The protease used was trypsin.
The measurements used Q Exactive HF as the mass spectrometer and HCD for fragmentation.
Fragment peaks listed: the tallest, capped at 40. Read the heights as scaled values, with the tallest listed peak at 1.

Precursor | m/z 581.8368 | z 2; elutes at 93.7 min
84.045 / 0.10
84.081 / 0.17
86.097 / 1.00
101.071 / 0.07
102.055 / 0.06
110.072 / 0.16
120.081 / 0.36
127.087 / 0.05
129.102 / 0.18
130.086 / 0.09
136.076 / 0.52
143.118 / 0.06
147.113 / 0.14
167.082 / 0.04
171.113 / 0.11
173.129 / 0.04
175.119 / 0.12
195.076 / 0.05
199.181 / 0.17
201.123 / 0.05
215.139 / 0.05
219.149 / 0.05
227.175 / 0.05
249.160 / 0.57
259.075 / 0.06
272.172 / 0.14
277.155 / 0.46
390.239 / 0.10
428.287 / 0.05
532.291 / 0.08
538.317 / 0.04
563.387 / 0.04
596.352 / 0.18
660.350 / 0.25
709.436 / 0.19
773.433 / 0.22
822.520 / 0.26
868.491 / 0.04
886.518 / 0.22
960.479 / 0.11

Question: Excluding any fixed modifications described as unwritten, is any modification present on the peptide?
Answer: Yes; oxidation on M6.

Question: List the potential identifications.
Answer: LYLIQM[+15.9949]IPR
Confidence: almost certain

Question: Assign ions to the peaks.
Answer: 175.119 is y1, 272.172 is y2, 532.291 is y4, 660.350 is y5, 773.433 is y6, 886.518 is y7, 277.155 is b2, 390.239 is b3, 596.352 is y5-CH4SO, 709.436 is y6-CH4SO, 822.520 is y7-CH4SO, 249.160 is a2, 199.181 is int(LI-CO), 227.175 is int(LI), 84.045 is Imm-Q-NH3, 86.097 is Imm-L/I, 101.071 is Imm-Q, 136.076 is Imm-Y

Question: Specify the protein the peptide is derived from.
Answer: Dimethyladenosine transferase 2, mitochondrial (TFB2M, Q9H5Q4), residues 296 to 304.

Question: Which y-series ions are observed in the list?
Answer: y1, y2, y4, y5, y6 and y7.

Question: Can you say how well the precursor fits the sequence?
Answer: Error in ppm: +0.9 (calculated m/z 581.8363).